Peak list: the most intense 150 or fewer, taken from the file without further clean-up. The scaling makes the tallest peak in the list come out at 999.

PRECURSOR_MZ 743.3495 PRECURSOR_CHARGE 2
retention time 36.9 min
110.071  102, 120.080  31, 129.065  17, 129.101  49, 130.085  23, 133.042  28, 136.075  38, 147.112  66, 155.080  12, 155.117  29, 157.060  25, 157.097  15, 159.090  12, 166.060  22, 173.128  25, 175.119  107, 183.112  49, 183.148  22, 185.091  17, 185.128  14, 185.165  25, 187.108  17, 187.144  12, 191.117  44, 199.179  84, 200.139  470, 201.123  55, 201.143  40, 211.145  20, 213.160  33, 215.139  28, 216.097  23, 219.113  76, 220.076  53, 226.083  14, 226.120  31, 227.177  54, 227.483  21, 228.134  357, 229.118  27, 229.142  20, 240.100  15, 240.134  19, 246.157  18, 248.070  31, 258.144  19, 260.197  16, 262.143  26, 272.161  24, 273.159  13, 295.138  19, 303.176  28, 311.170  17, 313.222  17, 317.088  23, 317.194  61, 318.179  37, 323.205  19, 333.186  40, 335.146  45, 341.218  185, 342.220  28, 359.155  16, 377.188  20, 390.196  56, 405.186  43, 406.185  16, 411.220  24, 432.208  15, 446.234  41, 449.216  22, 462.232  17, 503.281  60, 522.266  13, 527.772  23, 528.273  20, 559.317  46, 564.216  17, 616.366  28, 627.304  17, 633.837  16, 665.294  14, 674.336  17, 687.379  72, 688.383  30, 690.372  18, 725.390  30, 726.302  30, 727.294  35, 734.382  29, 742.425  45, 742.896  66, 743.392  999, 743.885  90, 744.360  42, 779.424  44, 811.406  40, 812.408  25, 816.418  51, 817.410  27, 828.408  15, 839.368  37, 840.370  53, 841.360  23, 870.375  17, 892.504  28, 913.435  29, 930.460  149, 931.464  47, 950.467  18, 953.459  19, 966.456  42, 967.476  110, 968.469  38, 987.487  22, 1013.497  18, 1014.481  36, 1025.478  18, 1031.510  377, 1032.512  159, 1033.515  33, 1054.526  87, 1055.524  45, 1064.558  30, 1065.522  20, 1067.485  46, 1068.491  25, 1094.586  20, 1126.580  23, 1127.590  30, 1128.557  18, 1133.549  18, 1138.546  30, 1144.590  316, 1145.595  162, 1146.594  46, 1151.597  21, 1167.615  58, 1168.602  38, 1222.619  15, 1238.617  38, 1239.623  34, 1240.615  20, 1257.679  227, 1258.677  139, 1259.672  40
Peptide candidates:
1. C(cam)SSSGDLYILGADK (high)
Theoretical neutral mass: 1484.6817 Da; Precursor error: +1.8 ppm; Matched intensity: 9%; Bonds covered: 10 of 13; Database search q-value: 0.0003; From protein: Isoleucine--tRNA ligase, mitochondrial (IARS2, G3MWG4); Protein positions: 323-336; Order taken from the database: C1-S2, G5-D6, G11-A12
Peak assignments: 147.112 y1, 503.281 y5, 390.196 y4, 220.076 a2, 129.101 y1-H2O, 779.424 y7, 136.075 imm Y, 1238.617 y12, 1239.623 y12 iso1, 248.070 b2, 1064.558 y10, 892.504 y8, 616.366 y6, 133.042 a1, 262.143 y2, 317.088 b3-H2O, 130.085 y1-NH3, 1151.597 y11
Further peaks fit a co-eluting peptide: NILLTNEQLEAAR (2+, m/z 742.90): 175.119 y1, 228.134 b2, 246.157 y2, 317.194 y3, 341.218 b3, 446.234 y4, 559.317 y5, 687.379 y6, 816.418 y7, 930.460 y8, 1031.510 y9, 1144.590 y10, 1257.679 y11

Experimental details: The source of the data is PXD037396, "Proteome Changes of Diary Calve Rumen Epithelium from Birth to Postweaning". Taxonomy: Bos taurus. Experimental condition: strain: Holstein; material: rumen epithelium. Digestion was done with trypsin. Acquired on Q Exactive HF with HCD.